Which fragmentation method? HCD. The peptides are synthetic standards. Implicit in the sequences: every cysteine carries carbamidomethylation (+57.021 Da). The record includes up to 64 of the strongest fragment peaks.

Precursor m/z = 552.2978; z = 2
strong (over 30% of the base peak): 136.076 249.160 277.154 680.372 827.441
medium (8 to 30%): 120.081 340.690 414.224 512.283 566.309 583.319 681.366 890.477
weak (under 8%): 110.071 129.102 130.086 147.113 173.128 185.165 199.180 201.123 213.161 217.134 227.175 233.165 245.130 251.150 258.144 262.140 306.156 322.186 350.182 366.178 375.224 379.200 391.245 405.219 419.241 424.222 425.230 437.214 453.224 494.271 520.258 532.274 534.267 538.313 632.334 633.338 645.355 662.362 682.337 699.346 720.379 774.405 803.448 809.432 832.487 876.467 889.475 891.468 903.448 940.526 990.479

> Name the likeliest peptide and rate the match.
YIFPAHLDK (0.99)

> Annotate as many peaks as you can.
110.071 imm. H, 120.081 imm. F, 129.102 y1-H2O, 130.086 y1-NH3, 136.076 imm. Y, 147.113 y1, 217.134 FP-CO internal, 245.130 FP internal, 249.160 a2, 251.150 HL internal, 262.140 y2, 277.154 b2, 306.156 PAH internal, 322.186 AHL internal, 340.690 y6 2+, 366.178 HLD internal, 375.224 y3, 405.219 y7-H2O 2+, 414.224 y7 2+, 419.241 PAHL internal, 424.222 b3, 437.214 AHLD internal, 453.224 FPAH internal, 494.271 y4-H2O, 512.283 y4, 534.267 PAHLD internal, 583.319 y5, 662.362 y6-H2O, 680.372 y6, 809.432 y7-H2O, 827.441 y7, 940.526 y8

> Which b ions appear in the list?
b2 and b3.

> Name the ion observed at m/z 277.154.
At m/z 277.154 the ion is b2, which denotes the first 2 residues (YI), charge 1+.

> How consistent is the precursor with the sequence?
-0.1 ppm, based on a calculated m/z of 552.2978.

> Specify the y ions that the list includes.
y1, y2, y3, y4, y5, y6, y7 and y8.